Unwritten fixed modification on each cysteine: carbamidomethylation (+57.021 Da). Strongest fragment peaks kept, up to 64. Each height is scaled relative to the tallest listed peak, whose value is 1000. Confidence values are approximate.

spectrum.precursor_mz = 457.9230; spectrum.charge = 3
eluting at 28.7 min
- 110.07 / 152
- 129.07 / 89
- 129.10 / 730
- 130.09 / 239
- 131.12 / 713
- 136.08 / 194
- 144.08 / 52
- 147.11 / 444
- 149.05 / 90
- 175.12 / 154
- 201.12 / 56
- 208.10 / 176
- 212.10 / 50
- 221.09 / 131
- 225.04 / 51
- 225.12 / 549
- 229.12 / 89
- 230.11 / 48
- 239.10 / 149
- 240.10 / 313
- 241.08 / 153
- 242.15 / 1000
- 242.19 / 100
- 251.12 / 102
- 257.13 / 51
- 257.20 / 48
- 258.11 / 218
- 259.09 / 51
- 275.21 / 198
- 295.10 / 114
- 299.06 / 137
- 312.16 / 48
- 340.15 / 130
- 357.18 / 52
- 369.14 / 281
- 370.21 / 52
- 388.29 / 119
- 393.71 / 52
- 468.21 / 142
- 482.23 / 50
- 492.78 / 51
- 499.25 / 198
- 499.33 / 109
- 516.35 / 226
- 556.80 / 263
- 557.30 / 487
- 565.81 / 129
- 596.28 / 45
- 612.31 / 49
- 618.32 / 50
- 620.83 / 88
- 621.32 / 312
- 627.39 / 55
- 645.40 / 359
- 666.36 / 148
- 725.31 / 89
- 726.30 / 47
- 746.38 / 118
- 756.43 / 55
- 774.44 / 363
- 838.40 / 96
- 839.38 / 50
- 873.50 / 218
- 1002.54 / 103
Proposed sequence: LQQEVEEQLKK
ID confidence: 0.99
Also possible: nothing close
PTMs: none
Chemical formula: C59H102N16O21
Precursor error: +4.8 ppm
Matched intensity: 69%
Backbone bonds with an ion: 9 of 10
Organism: Homo sapiens
Order taken from the database: L1-Q2
Annotated peaks: 147.11 (y1+); 275.21 (y2+); 388.29 (y3+); 516.35 (y4+); 645.40 (y5+); 774.44 (y6+); 873.50 (y7+); 1002.54 (y8+); 565.81 (y9++); 242.15 (b2+); 370.21 (b3+); 499.25 (b4+); 129.10 (y1-H2O+); 130.09 (y1-NH3+); 257.20 (y2-H2O+); 499.33 (y4-NH3+); 627.39 (y5-H2O+); 756.43 (y6-H2O+); 492.78 (y8-H2O++); 556.80 (y9-H2O++); 557.30 (y9-NH3++); 620.83 (y10-H2O++); 621.32 (y10-NH3++); 225.12 (b2-NH3+); 482.23 (b4-NH3+); 838.40 (b7-H2O+); 839.38 (b7-NH3+); 201.12 (internal EV-CO); 229.12 (internal EV); 230.11 (internal QE-CO); 240.10 (internal QE-H2O); 241.08 (internal EE-H2O); 242.19 (internal LK); 257.13 (internal QQ); 258.11 (internal QE); 259.09 (internal EE); 357.18 (internal QEV)

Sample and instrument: Biological source: Homo sapiens. Digest: trypsin. The fragments were produced by HCD.